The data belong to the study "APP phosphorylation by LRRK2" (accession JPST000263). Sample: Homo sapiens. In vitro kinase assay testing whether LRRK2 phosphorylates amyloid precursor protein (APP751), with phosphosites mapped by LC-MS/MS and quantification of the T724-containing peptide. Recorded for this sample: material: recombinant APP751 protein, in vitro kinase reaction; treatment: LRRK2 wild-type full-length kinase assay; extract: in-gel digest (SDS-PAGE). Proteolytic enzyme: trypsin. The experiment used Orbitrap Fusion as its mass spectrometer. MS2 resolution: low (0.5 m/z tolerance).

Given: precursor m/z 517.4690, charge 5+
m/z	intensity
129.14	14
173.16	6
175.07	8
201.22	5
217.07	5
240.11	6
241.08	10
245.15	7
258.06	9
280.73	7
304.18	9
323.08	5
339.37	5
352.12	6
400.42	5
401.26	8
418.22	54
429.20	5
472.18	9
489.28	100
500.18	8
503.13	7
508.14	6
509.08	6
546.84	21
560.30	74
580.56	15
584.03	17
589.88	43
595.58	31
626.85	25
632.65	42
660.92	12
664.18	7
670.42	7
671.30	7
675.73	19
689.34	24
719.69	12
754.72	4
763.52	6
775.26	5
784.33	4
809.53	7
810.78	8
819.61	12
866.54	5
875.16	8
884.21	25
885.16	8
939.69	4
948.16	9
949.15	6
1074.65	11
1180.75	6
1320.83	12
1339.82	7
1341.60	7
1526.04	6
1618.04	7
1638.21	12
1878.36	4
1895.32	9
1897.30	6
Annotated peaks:
175.07 → y1
304.18 → y2
418.22 → y3
489.28 → y4
245.15 → y4++
560.30 → y5
280.73 → y5++
689.34 → y6
339.37 → b6++
719.69 → b12++
819.61 → b14++
546.84 → b14+++
884.21 → b15++
589.88 → b15+++
948.16 → b16++
632.65 → b16+++
675.73 → b17+++
401.26 → y3-NH3
472.18 → y4-NH3
875.16 → b15-H2O++
1074.65 → b19-H2O++
584.03 → b15-H2O+++ or b15-NH3+++
Assignment: KAVIQHFQEKVESLEQEAANER (99%)
PTMs: none
Chemical formula: C111H179N33O38
Theoretical neutral mass: 2582.3089 Da
Intensity explained: 60%
Cleavages seen: 10 of 21
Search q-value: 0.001
Taxon: Homo sapiens
Measured neutral mass: 2582.309 Da